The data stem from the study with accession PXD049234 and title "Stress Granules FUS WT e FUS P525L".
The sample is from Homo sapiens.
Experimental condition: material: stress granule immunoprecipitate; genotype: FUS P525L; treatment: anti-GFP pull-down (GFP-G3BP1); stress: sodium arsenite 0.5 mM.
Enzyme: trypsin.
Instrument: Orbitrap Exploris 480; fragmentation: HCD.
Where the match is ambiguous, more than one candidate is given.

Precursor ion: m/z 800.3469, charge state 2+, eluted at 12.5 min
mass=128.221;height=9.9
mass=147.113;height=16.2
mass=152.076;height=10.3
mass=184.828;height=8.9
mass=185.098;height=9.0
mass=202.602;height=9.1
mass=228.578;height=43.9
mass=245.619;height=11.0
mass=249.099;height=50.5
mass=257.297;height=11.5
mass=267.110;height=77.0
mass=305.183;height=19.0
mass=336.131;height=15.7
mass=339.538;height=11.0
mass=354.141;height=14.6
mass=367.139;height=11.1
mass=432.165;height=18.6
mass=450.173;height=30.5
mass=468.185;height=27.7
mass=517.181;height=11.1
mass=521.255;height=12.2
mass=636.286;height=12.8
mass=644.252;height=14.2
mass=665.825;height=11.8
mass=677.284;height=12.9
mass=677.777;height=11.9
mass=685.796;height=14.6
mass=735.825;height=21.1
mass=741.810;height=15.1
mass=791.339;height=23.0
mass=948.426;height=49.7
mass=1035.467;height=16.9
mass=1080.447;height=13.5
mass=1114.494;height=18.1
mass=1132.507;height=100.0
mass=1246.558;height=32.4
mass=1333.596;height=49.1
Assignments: 147.113 y1 +K | 305.183 y3 +GT | 521.255 y5 +TD | 636.286 y6 +D | 948.426 y9 +PSQ | 1035.467 y10 +S | 1132.507 y11 +P | 1246.558 y12 +N | 1333.596 y13 +S | 735.825 y14^2+ +H | 267.110 b2 +EH | 354.141 b3 +S | 468.185 b4 +N | 1114.494 y11-H2O | 249.099 b2-H2O | 336.131 b3-H2O | 450.173 b4-H2O | 791.339 parent-H2O^2+ | 644.252 int. PSQDTD
Leading candidate: EHSNPSPSQDTDGTK
Confidence: high
Formula: C63H98N20O29
Monoisotopic mass: 1598.6809 Da
Bonds covered: 10 of 14
From protein: Signal-induced proliferation-associated 1-like protein 3 (SIPA1L3, O60292)
Location: 95-109
Species: Homo sapiens
Precursor neutral mass: 1598.679 Da